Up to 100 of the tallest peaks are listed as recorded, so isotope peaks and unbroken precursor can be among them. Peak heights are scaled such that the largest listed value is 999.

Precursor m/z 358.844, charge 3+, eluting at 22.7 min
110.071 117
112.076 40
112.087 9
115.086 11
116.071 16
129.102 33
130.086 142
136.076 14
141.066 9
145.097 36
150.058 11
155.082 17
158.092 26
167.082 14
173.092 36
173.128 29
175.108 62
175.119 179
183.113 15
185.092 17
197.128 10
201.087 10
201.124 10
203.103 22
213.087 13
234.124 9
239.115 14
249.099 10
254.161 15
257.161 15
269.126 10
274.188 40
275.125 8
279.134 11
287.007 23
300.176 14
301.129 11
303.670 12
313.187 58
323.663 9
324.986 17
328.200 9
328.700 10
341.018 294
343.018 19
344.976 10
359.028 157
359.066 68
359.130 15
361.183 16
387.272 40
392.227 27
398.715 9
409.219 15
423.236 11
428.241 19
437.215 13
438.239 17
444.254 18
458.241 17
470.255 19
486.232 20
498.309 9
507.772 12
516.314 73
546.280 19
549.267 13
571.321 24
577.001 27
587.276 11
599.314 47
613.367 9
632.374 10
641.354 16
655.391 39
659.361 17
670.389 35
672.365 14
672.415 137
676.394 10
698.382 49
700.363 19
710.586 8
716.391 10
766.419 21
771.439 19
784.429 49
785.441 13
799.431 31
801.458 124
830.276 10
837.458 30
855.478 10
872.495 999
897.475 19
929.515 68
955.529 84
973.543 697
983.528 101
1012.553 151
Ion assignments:
immonium H: 110.071
y1+: 150.058
b2+: 239.115
b7++: 398.715
b4+: 409.219
b5+: 546.280
b6-H2O+: 641.354
b6+: 659.361
Proposed sequence: HTVAHIHEM
Confidence in the match: 90%
Calculated monoisotopic mass: 1073.5076 Da
Backbone bonds with an ion: 6 of 8
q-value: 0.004
Order not fixed by the main ion series: H1-T2, V3-A4
Likely interfering peptide: TTAEREIVR/3 at m/z 358.87, with y1+ 175.119, b2+ 203.103, y2+ 274.188, y3+ 387.272, y4+ 516.314, y5+ 672.415, y6+ 801.458, y7+ 872.495, y8+ 973.543

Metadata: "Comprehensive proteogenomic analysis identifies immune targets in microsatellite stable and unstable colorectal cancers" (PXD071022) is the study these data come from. The sample comes from Homo sapiens. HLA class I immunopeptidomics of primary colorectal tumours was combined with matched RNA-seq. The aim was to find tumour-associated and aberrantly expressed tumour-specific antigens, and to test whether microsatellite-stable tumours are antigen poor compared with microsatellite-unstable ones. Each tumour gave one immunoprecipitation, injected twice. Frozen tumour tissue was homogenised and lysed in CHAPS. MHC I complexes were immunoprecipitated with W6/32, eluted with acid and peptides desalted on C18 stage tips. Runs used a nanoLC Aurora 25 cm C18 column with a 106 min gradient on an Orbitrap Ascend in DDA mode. Experimental condition: material: primary tumor tissue (colon); clinical group: colorectal adenocarcinoma; extract: HLA class I peptides (W6/32 immunoprecipitation). The peptides were not produced by a protease digestion step. Instrument used: Orbitrap Ascend.